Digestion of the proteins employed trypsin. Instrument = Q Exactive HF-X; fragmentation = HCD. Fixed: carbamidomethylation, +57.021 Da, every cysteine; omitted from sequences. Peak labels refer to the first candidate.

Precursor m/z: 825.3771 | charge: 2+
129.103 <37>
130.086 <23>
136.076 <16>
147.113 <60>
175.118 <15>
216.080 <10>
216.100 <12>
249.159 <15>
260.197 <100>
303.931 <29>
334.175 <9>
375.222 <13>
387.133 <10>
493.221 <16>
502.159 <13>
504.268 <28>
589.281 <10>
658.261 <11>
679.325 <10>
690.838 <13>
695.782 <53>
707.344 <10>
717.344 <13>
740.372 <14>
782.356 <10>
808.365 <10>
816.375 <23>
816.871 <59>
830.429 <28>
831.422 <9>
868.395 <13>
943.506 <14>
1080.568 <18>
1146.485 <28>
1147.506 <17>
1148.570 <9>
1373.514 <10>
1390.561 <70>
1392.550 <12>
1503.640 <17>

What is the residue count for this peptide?
Number of residues: 13.

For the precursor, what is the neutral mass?
Result 1648.740 Da; calc: (m/z − 1.00728) × 2.

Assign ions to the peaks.
ion	m/z
y1	147.113
y2	260.197
y3	375.222
y4	504.268
y6	782.356
b3	387.133
b4	502.159
b5	658.261
b7	868.395
b9	1146.485
b11	1390.561
b11^2+	695.782
b12	1503.640
y1-18	129.103
y1-17	130.086
p-18^2+	816.375
p-17^2+	816.871
Y immonium	136.076

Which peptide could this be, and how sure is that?
CPEDRPIYDEDLK
Match confidence: 99%

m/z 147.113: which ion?
The signal at m/z 147.113 is annotated y1: the last residue (K), charge 1+.